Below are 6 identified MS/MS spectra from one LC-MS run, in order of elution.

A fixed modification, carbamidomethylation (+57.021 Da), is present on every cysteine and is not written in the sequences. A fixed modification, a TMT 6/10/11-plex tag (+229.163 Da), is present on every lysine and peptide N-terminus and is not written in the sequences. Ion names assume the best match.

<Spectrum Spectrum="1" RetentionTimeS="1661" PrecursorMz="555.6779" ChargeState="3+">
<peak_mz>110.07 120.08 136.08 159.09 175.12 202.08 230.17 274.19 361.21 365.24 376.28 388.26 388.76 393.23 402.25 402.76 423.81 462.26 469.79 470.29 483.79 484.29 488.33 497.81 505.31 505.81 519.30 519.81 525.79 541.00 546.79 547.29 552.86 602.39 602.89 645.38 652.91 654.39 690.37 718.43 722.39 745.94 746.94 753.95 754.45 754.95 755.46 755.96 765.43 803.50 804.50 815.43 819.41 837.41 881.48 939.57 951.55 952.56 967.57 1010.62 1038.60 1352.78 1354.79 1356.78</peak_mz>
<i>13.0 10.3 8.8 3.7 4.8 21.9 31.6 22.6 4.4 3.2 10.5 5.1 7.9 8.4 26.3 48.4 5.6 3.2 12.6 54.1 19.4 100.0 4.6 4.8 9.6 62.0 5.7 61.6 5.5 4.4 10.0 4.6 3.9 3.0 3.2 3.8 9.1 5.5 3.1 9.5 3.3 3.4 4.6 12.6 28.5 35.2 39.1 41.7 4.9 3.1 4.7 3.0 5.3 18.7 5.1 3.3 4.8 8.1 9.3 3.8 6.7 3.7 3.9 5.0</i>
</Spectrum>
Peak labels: 230.17 -> tag ion | 361.21 -> b1+ | 376.28 -> y1+ | 423.81 -> y3++ | 462.26 -> b2+ | 488.33 -> y4++ | 552.86 -> y5++ | 602.39 -> y6++ | 602.89 -> y6++ 13C | 645.38 -> b7++ | 652.91 -> y7++ | 690.37 -> b4+ | 819.41 -> b5+
Possible sequences: {"MTVEEIKK": "90%"}
Mass error: -1.9 ppm
Share of listed intensity explained: 10%
Backbone bonds with an ion: 6 of 7
Protein match: 3-ketoacyl-ACP reductase (EU348_17085, A0A411DQZ3)

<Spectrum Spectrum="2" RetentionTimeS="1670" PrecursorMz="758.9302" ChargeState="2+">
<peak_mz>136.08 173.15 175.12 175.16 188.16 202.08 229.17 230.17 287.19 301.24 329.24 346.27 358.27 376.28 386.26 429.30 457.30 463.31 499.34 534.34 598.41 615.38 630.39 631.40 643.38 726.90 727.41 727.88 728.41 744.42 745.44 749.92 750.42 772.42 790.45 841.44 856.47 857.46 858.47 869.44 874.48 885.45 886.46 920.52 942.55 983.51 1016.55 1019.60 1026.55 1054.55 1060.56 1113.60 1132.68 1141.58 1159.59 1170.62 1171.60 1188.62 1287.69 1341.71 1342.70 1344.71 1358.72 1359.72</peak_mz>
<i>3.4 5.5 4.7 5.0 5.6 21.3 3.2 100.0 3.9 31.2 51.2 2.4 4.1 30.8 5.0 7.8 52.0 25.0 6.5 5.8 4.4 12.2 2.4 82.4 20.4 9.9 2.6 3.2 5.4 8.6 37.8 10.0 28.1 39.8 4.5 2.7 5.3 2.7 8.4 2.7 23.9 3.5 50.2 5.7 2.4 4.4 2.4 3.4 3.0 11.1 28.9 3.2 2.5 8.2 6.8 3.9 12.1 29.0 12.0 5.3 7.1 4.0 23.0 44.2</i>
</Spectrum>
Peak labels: 230.17 -> tag ion | 301.24 -> a1+ | 329.24 -> b1+ | 358.27 -> y1-H2O+ | 376.28 -> y1+ | 429.30 -> a2+ | 457.30 -> b2+ | 463.31 -> y2+ | 534.34 -> y3+ | 615.38 -> a3+ | 631.40 -> y4+ | 643.38 -> b3+ | 728.41 -> y5-NH3+ | 744.42 -> a4+ | 745.44 -> y5+ | 749.92 -> prec-H2O++ | 750.42 -> prec-NH3++ | 772.42 -> b4+ | 856.47 -> y6-H2O+ | 857.46 -> y6-NH3+ | 858.47 -> a5+ | 869.44 -> b5-NH3+ | 874.48 -> y6+ | 886.46 -> b5+ | 983.51 -> b6+ | 1026.55 -> a7+ | 1054.55 -> b7+ | 1060.56 -> y7+ | 1113.60 -> a8+ | 1141.58 -> b8+ | 1170.62 -> y8-H2O+ | 1171.60 -> y8-NH3+ | 1188.62 -> y8+
Possible sequences: {"VQWENPASK": "99%"}
Mass error: +0.5 ppm
Share of listed intensity explained: 77%
Backbone bonds with an ion: 8 of 8
Likely also present: GVLVTNETVK, charge 2, m/z 759.47; its peaks: 386.26 -> b2+ | 499.34 -> b3+ | 598.41 -> b4+ | 920.52 -> y6+ | 942.55 -> b7+ | 1019.60 -> y7+ | 1132.68 -> y8+

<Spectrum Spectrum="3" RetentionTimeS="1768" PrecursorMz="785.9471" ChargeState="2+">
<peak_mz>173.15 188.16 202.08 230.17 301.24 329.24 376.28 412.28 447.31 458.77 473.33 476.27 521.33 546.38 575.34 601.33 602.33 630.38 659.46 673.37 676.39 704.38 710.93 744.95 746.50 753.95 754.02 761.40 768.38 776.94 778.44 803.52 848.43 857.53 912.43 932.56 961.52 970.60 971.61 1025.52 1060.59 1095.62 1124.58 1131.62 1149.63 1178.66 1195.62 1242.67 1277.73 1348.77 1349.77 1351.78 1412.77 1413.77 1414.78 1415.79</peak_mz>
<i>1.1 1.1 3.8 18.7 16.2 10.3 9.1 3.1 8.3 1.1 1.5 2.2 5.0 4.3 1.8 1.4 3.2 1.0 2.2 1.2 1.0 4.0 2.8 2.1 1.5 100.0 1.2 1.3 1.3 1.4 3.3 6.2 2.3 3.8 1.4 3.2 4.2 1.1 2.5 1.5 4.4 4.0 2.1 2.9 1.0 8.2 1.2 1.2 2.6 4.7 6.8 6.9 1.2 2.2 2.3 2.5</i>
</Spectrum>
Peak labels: 230.17 -> tag ion | 301.24 -> a1+ | 329.24 -> b1+ | 376.28 -> y1+ | 412.28 -> b2-CH4SO+ | 447.31 -> y2+ | 476.27 -> b2+ | 546.38 -> y3+ | 575.34 -> b3-CH4SO+ | 659.46 -> y4+ | 704.38 -> b4-CH4SO+ | 746.50 -> y5+ | 753.95 -> prec-CH4SO++ | 761.40 -> b5-CH4SO+ | 768.38 -> b4+ | 776.94 -> prec-H2O++ | 803.52 -> y6+ | 848.43 -> b6-CH4SO+ | 912.43 -> b6+ | 932.56 -> y7+ | 961.52 -> b7-CH4SO+ | 1025.52 -> b7+ | 1060.59 -> b8-CH4SO+ | 1095.62 -> y8+ | 1124.58 -> b8+ | 1131.62 -> b9-CH4SO+ | 1178.66 -> y9-CH4SO+ | 1195.62 -> b9+ | 1242.67 -> y9+
Possible sequences: {"VM[+15.9949]YEGSLVAK": "99%"}
Mass error: -2.9 ppm
Share of listed intensity explained: 77%
Backbone bonds with an ion: 9 of 9

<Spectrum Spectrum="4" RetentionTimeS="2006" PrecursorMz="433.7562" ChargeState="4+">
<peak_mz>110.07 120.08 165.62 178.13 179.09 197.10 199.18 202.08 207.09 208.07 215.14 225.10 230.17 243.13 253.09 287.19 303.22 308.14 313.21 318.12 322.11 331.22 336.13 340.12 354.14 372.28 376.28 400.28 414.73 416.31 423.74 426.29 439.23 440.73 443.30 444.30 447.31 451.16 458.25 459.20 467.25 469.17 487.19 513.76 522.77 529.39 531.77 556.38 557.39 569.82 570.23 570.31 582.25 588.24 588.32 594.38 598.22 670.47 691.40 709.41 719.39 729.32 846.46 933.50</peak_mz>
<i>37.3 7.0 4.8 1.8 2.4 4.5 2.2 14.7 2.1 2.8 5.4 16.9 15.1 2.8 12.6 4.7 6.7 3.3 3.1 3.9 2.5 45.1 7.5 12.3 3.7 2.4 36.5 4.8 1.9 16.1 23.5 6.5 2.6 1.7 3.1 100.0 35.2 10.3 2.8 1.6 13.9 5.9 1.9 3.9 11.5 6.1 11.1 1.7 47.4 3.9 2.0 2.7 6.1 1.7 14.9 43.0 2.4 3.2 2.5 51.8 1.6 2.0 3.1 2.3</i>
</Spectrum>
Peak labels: 110.07 -> H immonium | 120.08 -> F immonium | 197.10 -> int SH-CO | 207.09 -> int SH-H2O | 215.14 -> int LE-CO | 225.10 -> int SH | 230.17 -> tag ion | 243.13 -> int LE | 253.09 -> int HD | 303.22 -> a1+ | 322.11 -> int SHD-H2O | 331.22 -> b1+ | 336.13 -> int ESH-H2O | 340.12 -> int SHD | 354.14 -> int ESH | 376.28 -> y1+ | 414.73 -> y5-H2O++ | 416.31 -> a2+ | 423.74 -> y5++ | 426.29 -> b2-H2O+ | 444.30 -> b2+ | 447.31 -> y2+ | 458.25 -> y6-H2O++ | 467.25 -> y6++ | 469.17 -> int ESHD | 487.19 -> int SHDF | 522.77 -> y7-H2O++ | 529.39 -> a3+ | 531.77 -> y7++ | 557.39 -> b3+ | 569.82 -> b8++ | 588.32 -> y8++ | 594.38 -> y3+ | 670.47 -> b4+ | 691.40 -> y4-H2O+ | 709.41 -> y4+ | 846.46 -> y5+ | 933.50 -> y6+
Possible sequences: {"TLLLESHDFAK": "99%"}
Mass error: -0.9 ppm
Share of listed intensity explained: 87%
Backbone bonds with an ion: 10 of 10

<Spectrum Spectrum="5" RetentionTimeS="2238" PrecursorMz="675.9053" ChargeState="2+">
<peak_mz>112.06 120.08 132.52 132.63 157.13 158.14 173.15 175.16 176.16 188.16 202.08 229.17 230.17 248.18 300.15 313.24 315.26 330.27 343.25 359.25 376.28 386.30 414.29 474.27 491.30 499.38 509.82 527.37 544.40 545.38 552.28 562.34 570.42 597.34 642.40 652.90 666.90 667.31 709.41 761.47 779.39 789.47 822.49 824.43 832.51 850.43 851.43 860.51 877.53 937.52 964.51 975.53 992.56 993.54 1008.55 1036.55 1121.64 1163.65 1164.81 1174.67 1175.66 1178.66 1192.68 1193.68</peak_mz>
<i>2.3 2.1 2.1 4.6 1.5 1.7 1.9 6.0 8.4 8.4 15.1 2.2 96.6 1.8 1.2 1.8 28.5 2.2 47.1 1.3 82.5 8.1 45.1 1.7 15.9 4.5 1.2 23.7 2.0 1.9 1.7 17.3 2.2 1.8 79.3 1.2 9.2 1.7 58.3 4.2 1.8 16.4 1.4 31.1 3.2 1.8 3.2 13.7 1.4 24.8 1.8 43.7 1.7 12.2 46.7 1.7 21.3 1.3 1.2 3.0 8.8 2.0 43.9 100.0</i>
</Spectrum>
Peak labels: 120.08 -> F immonium | 230.17 -> tag ion | 300.15 -> int ALD | 315.26 -> a1+ | 343.25 -> b1+ | 359.25 -> y1-NH3+ | 376.28 -> y1+ | 386.30 -> a2+ | 414.29 -> b2+ | 474.27 -> y2-NH3+ | 491.30 -> y2+ | 499.38 -> a3+ | 527.37 -> b3+ | 562.34 -> y3+ | 642.40 -> b4+ | 666.90 -> prec-H2O++ | 709.41 -> y4+ | 761.47 -> a5+ | 789.47 -> b5+ | 824.43 -> y5+ | 832.51 -> a6+ | 860.51 -> b6+ | 937.52 -> y6+ | 975.53 -> b7+ | 1008.55 -> y7+
Possible sequences: {"LALDFADK": "99%"}
Mass error: -0.0 ppm
Share of listed intensity explained: 71%
Backbone bonds with an ion: 7 of 7

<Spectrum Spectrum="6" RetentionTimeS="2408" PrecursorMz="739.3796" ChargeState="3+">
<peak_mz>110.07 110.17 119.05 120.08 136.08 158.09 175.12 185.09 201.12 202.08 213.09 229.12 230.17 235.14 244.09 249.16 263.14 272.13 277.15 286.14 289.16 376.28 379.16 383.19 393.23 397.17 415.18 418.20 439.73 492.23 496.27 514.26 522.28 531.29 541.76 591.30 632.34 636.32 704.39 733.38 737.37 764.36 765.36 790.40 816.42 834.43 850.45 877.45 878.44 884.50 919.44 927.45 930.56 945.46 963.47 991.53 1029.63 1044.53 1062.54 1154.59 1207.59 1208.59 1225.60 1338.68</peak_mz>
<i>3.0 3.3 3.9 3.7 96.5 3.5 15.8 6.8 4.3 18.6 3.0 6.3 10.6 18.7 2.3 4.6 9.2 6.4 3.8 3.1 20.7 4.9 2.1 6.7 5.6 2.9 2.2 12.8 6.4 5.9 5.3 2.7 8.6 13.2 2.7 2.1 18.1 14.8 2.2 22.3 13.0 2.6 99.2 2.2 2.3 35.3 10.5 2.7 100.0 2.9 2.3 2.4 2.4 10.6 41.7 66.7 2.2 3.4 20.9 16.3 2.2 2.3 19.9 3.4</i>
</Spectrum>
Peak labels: 136.08 -> Y immonium | 158.09 -> y1-NH3+ | 175.12 -> y1+ | 201.12 -> int VE-CO | 229.12 -> int VE | 230.17 -> tag ion | 235.14 -> int YV-CO | 244.09 -> int EN | 249.16 -> int IY-CO | 263.14 -> int YV | 272.13 -> y2-NH3+ | 277.15 -> int IY | 289.16 -> y2+ | 393.23 -> b1+ | 418.20 -> y3+ | 514.26 -> y4-NH3+ | 522.28 -> b2+ | 531.29 -> y4+ | 632.34 -> y5+ | 636.32 -> b3+ | 733.38 -> y6+ | 737.37 -> a4+ | 765.36 -> b4+ | 816.42 -> y7-H2O+ | 834.43 -> y7+ | 850.45 -> a5+ | 878.44 -> b5+ | 945.46 -> y8-H2O+ | 963.47 -> y8+ | 991.53 -> b6+ | 1044.53 -> y9-H2O+ | 1062.54 -> y9+ | 1154.59 -> b7+ | 1207.59 -> y10-H2O+ | 1208.59 -> y10-H2O+ 13C | 1225.60 -> y10+ | 1338.68 -> y11+
Possible sequences: {"YENELIYVETTTLENR": "99%"}
Mass error: -1.9 ppm
Share of listed intensity explained: 87%
Backbone bonds with an ion: 15 of 15
Protein match: N-acetyltransferase (EU348_12495, A0A411DNN6)

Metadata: Source organism: Chryseobacterium sp. P567. Sample details: strain: WX1; material: cells; time: 24 h; medium: doxycycline degradation medium. Enzyme used for proteolysis: trypsin. Instrument: Orbitrap Exploris 480; fragmentation: HCD.